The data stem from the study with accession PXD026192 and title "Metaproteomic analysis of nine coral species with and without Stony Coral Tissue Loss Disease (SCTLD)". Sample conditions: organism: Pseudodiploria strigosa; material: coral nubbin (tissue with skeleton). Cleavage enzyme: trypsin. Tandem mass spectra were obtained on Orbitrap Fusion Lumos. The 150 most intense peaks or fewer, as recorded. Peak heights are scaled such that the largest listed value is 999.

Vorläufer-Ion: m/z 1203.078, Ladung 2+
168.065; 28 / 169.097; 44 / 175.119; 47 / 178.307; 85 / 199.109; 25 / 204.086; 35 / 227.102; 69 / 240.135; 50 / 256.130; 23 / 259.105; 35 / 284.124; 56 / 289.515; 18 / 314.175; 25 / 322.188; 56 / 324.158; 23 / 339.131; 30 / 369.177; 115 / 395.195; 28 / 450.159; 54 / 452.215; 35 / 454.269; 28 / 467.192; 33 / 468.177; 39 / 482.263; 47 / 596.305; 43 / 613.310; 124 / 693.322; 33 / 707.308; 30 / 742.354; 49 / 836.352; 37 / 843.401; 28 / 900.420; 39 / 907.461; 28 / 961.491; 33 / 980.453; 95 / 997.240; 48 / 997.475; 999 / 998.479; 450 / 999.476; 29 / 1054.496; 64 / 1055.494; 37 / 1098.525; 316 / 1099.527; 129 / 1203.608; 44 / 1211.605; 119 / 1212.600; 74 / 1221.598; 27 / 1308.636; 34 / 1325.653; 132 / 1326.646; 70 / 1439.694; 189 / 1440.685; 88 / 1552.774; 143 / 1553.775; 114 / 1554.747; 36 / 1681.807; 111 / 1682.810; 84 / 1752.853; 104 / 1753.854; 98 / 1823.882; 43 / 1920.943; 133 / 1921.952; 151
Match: SNGPEPAAELNNLTPGTEYQFR (99%)
Modifications: none | Elemental formula: C104H157N29O37 | Bond coverage: 17 of 21 | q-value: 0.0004 | Precursor neutral mass: 2404.141 Da
Peak assignments:
ion	m/z
internal PA	169.097
y1	175.119
internal TP	199.109
internal PE	227.102
internal PAA	240.135
internal TPG	256.130
b3	259.105
internal GPE	284.124
y2	322.188
internal PEP	324.158
b4-NH3	339.131
internal EPAA	369.177
internal PEPA	395.195
b5-H2O	467.192
b5-NH3	468.177
internal PAAEL	482.263
internal PAAELN	596.305
y4	613.310
b8-NH3	707.308
y5	742.354
b9-NH3	836.352
y6	843.401
y7	900.420
y8-NH3	980.453
y8	997.475
y8 13C	998.479
y8 13C2	999.476
y9	1098.525
y9 13C	1099.527
y10	1211.605
y10 13C	1212.600
y11-NH3	1308.636
y11	1325.653
y11 13C	1326.646
y12	1439.694
y13	1552.774
y13 13C	1553.775
y14	1681.807
y14 13C	1682.810
y15	1752.853
y15 13C	1753.854
y16	1823.882
y17	1920.943
y17 13C	1921.952